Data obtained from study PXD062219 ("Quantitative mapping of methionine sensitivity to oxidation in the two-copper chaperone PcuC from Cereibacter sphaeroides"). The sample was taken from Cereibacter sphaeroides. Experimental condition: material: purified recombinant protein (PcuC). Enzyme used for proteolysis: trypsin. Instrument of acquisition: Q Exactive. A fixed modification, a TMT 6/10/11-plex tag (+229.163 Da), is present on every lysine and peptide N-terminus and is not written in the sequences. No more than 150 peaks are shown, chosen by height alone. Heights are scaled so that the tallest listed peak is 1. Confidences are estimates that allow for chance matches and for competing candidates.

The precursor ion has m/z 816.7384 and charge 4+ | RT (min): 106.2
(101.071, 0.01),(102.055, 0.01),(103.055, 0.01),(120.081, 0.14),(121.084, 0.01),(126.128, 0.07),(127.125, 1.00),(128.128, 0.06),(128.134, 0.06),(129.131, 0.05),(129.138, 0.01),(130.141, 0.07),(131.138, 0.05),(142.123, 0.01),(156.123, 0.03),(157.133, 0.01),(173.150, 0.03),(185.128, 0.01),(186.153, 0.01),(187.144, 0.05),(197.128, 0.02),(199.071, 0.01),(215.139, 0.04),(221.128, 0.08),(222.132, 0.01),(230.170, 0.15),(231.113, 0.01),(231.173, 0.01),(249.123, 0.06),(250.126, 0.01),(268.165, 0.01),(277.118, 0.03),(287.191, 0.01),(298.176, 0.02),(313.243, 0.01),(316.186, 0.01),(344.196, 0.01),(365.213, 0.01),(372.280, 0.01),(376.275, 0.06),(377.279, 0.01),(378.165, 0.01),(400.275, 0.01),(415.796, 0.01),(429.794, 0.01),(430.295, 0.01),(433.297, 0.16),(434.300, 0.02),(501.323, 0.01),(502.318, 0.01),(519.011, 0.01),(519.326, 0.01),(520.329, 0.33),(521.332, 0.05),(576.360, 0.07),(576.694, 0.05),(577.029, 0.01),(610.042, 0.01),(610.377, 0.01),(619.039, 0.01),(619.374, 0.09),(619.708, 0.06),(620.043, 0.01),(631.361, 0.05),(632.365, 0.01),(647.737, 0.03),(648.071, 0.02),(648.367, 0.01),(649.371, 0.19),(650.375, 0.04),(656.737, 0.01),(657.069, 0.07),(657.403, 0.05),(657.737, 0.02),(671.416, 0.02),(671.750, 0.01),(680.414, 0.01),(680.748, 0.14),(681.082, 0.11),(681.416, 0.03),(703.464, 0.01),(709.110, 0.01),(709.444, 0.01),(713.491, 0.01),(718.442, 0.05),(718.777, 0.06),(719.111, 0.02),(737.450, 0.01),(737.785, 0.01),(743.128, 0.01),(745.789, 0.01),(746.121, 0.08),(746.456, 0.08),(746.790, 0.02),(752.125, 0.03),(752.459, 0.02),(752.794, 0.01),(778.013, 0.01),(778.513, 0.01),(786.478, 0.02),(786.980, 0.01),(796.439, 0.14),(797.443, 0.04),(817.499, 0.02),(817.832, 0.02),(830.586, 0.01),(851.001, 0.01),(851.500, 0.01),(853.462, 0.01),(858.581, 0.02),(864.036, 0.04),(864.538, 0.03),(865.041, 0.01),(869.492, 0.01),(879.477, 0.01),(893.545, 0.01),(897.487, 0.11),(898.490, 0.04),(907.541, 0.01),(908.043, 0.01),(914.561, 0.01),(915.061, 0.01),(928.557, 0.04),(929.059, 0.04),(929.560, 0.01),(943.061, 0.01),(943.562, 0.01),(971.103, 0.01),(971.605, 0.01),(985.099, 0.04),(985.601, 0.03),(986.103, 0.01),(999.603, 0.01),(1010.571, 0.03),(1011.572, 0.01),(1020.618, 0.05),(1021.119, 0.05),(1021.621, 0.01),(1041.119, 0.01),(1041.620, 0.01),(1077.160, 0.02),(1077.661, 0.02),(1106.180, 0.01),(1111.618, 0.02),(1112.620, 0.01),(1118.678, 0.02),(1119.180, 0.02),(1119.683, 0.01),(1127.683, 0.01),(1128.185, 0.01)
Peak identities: 127.125 -> reporter, 520.329 -> y3, 649.371 -> y4, 433.297 -> y2, 230.170 -> intact tag, 120.081 -> immonium F, 796.439 -> y5, 680.748 -> b13^3+, 897.487 -> y6, 681.082 -> b13^3+ isotope, 619.374 -> b11^3+, 221.128 -> internal-TF-CO, 576.360 -> b10^3+, 130.141 -> reporter, 126.128 -> reporter, 657.069 -> b12^3+, 376.275 -> y1, 128.128 -> reporter, 249.123 -> internal-TF, 718.777 -> b14^3+ isotope, 128.134 -> reporter, 619.708 -> b11^3+ isotope, 718.442 -> b14^3+, 129.131 -> reporter, 1020.618 -> b13^2+, 657.403 -> b12^3+ isotope, 576.694 -> b10^3+ isotope, 521.332 -> y3 isotope, 187.144 -> internal-LT-CO, 631.361 -> y4-H2O, 131.138 -> reporter, 1021.119 -> b13^2+ isotope, 864.036 -> b10^2+, 928.557 -> b11^2+, 985.099 -> b12^2+, 898.490 -> y6 isotope, 929.059 -> b11^2+ isotope, 797.443 -> y5 isotope, 650.375 -> y4 isotope, 215.139 -> internal-LT, 681.416 -> b13^3+ 2nd isotope, 864.538 -> b10^2+ isotope, 752.125 -> b15^3+, 1010.571 -> y7, 985.601 -> b12^2+ isotope, 277.118 -> internal-FE, 752.459 -> b15^3+ isotope, 1118.678 -> b15-H2O^2+, 1077.661 -> b14^2+ isotope, 1077.160 -> b14^2+, 1119.180 -> b15-H2O^2+ isotope, 434.300 -> y2 isotope, 1111.618 -> y8, 858.581 -> b4, 719.111 -> b14^3+ 2nd isotope, 197.128 -> internal-LT-H2O, 657.737 -> b12^3+ 2nd isotope, 620.043 -> b11^3+ 2nd isotope, 429.794 -> b4^2+, 400.275 -> b2, 519.011 -> b8^3+, 778.013 -> b8^2+, 501.323 -> b3, 1021.621 -> b13^2+ 2nd isotope, 1127.683 -> b15^2+, 752.794 -> b15^3+ 2nd isotope, 287.191 -> b1, 577.029 -> b10^3+ 2nd isotope, 879.477 -> y6-H2O, 102.055 -> immonium E, 1011.572 -> y7 isotope, 929.560 -> b11^2+ 2nd isotope, 502.318 -> y3-H2O, 1112.620 -> y8 isotope, 713.491 -> b7^2+, 372.280 -> a2, 231.173 -> intact tag isotope, 316.186 -> y4-H2O^2+, 185.128 -> internal-IA, 222.132 -> internal-TF-CO isotope, 121.084 -> immonium F isotope, 1128.185 -> b15^2+ isotope, 632.365 -> y4-H2O isotope, 778.513 -> b8^2+ isotope, 986.103 -> b12^2+ 2nd isotope, 378.165 -> internal-TFE, 231.113 -> internal-TF-H2O, 430.295 -> b4^2+ isotope, 865.041 -> b10^2+ 2nd isotope, 157.133 -> internal-IA-CO, 377.279 -> y1 isotope, 1119.683 -> b15-H2O^2+ 2nd isotope, 869.492 -> internal-PLKEGD, 129.138 -> reporter, 250.126 -> internal-TF isotope, 648.367 -> y10^2+, 830.586 -> a4
Candidate peptides:
#1 GLTKPLKEGDEIALTLTFESGK: 0.99
Molecular formula: C137[13C]16H255N29[15N]4O43 | Mass error: +1.4 ppm | Matched intensity: 87% | Backbone bonds with an ion: 18 of 21 | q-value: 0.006 | Species: Cereibacter sphaeroides | Observed mass: 3262.924 Da | Specificity: one end was not made by the enzyme